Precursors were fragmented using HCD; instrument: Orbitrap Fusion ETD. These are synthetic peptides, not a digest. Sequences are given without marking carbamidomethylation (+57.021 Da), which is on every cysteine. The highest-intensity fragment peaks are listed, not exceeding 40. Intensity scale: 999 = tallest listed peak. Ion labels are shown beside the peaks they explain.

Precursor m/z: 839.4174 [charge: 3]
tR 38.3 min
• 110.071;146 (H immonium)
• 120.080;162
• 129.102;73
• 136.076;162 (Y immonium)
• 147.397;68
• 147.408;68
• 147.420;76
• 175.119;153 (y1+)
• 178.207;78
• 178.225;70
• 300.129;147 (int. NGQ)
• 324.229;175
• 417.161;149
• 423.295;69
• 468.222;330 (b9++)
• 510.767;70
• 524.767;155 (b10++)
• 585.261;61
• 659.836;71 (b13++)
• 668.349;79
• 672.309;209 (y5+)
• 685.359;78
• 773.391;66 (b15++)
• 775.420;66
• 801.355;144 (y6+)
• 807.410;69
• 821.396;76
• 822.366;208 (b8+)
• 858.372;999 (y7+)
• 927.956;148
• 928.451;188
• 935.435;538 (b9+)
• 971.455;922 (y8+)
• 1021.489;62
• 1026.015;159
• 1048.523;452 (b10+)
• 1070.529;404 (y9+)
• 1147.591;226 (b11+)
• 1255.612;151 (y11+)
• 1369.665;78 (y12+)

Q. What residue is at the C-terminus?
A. Residue: arginine (R).

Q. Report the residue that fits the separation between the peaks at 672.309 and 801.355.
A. The gap comes to 129.046. The residue that fits is glutamate (E), residue mass 129.043.

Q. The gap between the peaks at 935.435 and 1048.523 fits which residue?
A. Taking the difference yields 113.088, in agreement with leucine or isoleucine (L/I), residue mass 113.084.

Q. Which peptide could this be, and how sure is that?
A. AGHCGIPELIVNGQVIGENYGYR (very strong)

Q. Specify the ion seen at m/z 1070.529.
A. Identity of m/z 1070.529: y9+ - the last 9 residues (VIGENYGYR), charge 1+.

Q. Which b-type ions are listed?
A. b8, b9, b10, b11, b13 and b15.

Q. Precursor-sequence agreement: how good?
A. +1.0 ppm, based on a calculated m/z of 839.4165.